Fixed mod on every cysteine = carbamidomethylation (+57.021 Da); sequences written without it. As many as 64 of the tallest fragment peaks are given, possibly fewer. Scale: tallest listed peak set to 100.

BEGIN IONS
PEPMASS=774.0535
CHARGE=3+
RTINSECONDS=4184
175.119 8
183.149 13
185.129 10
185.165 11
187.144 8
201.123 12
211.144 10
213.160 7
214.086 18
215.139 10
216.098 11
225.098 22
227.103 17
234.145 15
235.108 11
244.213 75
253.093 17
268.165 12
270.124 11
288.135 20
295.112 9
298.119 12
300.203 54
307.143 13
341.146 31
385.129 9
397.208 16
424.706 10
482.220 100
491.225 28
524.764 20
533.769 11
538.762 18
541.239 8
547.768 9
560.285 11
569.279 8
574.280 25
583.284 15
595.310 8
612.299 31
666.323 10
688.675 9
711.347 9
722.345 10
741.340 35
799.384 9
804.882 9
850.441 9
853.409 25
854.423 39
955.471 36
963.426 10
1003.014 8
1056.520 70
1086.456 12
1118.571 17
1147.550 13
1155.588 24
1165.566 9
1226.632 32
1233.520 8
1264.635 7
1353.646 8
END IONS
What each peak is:
ion	m/z
y2	234.145
y3	397.208
y5	612.299
y6	741.340
y7	854.423
y8	955.471
y9	1056.520
y10	1155.588
y11	1226.632
y18^2	1003.014
b8^2	491.225
b9^2	547.768
b10	1165.566
b10^2	583.284
b11	1264.635
b2-H2O	298.119
b4-H2O	541.239
b6-H2O	711.347
b7-H2O^2	424.706
b8-H2O	963.426
b8-H2O^2	482.220
b9-H2O^2	538.762
b10-H2O	1147.550
b10-H2O^2	574.280
a2	288.135
int(IA)	185.129
int(TL-CO)	187.144
int(VT)	201.123
int(TL)	215.139
int(SQ)	216.098
int(HD-CO)	225.098
int(HD)	253.093
Proposed peptide: EWKDAVHDIAVTTLESQYSK
Confidence in the match: very high
Alternative assignments: none found
Molecular formula: C103H158N26O35
Calculated monoisotopic mass: 2319.1383 Da
Bond coverage: 11 of 19
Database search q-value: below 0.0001
Protein: Alcohol dehydrogenase, putative (EHI_166490, C4M7F5)
Protein positions: 377-396
Taxon: Entamoeba histolytica
Observed mass: 2319.139 Da

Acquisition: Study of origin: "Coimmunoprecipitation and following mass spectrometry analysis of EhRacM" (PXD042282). The sample was taken from Entamoeba histolytica HM-1:IMSS. The study asks which proteins bind the Rho small GTPase EhRacM, a negative regulator of macropinocytosis in Entamoeba histolytica. HA-tagged EhRacM and an empty HA vector (mock) were expressed in trophozoites, crosslinked, and immunoprecipitated with anti-HA. Three independent co-IP pairs were analysed by shotgun proteomics. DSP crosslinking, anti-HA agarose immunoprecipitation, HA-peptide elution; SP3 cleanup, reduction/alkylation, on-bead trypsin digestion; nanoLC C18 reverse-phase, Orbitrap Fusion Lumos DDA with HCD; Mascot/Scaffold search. The digesting enzyme was trypsin. For these measurements the instrument was Orbitrap Fusion Lumos.